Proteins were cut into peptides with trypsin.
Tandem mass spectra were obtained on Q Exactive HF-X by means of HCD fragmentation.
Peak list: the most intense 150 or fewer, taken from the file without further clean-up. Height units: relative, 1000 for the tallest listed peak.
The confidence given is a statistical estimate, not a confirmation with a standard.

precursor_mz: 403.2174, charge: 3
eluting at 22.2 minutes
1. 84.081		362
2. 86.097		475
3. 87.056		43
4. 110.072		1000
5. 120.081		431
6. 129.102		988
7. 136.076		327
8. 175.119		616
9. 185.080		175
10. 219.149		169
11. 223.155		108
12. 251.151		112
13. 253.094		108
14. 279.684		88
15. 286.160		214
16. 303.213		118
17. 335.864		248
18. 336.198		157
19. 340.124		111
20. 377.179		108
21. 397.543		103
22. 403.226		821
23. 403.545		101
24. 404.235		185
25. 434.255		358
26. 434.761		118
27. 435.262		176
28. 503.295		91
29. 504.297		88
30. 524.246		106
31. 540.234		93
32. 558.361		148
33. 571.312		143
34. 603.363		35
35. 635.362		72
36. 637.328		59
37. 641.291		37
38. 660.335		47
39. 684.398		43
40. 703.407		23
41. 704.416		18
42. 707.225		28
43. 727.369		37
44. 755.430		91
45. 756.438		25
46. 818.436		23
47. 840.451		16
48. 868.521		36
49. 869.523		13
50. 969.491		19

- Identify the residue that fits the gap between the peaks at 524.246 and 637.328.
  The step is 113.082; leucine or isoleucine (L/I) has residue mass 113.084 and matches it.

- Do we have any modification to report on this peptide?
  No reportable modification.

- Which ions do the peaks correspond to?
  175.119 y1, 303.213 y2, 434.255 y3, 571.312 y4, 286.160 y4²⁺, 684.398 y5, 755.430 y6, 868.521 y7, 503.295 y8²⁺, 335.864 y8³⁺, 340.124 b3, 524.246 b5, 637.328 b6, 397.543 p-NH3³⁺, 223.155 internal-HL-CO, 251.151 internal-HL, 253.094 internal-DH, 84.081 imm K-NH3, 86.097 imm L/I, 110.072 imm H, 336.198 y8³⁺+i, 435.262 y3+i, 756.438 y6+i, 869.523 y7+i

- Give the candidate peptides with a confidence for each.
  SDHLALHMKR
Probability: 99%
Not ruled out: n/a